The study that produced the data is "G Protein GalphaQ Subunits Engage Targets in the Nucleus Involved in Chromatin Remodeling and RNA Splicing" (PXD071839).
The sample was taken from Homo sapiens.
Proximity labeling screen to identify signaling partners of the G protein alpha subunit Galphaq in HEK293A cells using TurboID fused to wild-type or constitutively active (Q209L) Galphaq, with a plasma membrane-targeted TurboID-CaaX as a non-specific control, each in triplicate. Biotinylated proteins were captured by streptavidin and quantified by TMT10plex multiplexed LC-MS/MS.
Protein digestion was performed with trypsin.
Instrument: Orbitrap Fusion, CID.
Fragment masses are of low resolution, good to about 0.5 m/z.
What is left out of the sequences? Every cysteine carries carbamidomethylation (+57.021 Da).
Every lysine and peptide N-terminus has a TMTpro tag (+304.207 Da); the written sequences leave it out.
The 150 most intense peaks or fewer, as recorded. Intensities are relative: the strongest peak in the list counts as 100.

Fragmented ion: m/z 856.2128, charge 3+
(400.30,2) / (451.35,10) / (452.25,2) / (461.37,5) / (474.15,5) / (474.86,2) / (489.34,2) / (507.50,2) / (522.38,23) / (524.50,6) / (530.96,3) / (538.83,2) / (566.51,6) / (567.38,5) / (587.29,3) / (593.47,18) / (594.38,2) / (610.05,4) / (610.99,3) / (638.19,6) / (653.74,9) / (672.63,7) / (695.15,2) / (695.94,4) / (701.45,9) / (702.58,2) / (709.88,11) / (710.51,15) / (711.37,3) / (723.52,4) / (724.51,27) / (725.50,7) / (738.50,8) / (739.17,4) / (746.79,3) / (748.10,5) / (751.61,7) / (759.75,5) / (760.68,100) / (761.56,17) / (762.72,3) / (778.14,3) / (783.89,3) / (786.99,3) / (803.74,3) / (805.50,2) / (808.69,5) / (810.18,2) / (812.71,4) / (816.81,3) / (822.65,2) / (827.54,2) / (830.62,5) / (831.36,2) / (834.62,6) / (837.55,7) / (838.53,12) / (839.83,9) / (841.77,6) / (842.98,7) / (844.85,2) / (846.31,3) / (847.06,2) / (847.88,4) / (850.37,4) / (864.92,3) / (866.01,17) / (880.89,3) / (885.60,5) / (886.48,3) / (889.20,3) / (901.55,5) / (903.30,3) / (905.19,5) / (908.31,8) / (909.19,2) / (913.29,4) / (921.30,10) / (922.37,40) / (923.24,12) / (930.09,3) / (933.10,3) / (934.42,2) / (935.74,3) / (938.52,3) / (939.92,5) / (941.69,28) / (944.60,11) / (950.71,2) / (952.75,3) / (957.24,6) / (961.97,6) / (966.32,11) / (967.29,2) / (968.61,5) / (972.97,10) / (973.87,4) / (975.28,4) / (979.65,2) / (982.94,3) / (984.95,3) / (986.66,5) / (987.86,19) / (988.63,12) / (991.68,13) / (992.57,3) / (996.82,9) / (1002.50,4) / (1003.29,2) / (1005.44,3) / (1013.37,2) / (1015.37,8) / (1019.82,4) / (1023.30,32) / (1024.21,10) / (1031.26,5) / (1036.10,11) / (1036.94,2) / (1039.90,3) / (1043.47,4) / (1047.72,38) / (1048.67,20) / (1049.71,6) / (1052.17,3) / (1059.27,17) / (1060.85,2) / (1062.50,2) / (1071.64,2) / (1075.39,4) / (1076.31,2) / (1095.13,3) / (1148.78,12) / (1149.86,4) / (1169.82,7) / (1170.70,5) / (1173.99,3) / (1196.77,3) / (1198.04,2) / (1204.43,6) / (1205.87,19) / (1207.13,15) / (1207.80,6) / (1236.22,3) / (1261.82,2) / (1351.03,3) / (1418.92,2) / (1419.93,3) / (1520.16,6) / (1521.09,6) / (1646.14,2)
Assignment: LAKPLSSLTPLIMAAK
Match probability: 99%
Calculated mass: 2565.6113 Da; Precursor mass error: +2.0 ppm; Explained intensity: 37%; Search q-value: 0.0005; Protein: Serine/threonine-protein kinase PAK 2 (PAK2, Q13177); Protein positions: 502-517; Taxon: Homo sapiens; Residues whose order the peaks leave open: L1-A2, P4-S7
Identified fragments: b9++ at 760.68 | b12++ at 922.37 | y7 at 1047.72 | b14++ at 1023.30 | y4 at 724.51 | y2 at 522.38 | y7 isotope at 1048.67 | b13++ at 987.86 | y3 at 593.47 | b11++ at 866.01 | y8 at 1148.78 | y1 at 451.35 | b7++ at 653.74 | y4 isotope at 725.50 | y5 at 837.55 | y8 isotope at 1149.86 | y3 isotope at 594.38 | b2 at 489.34 | y13 at 1646.14 | y6 at 950.71 | y1 isotope at 452.25 | y9 at 1261.82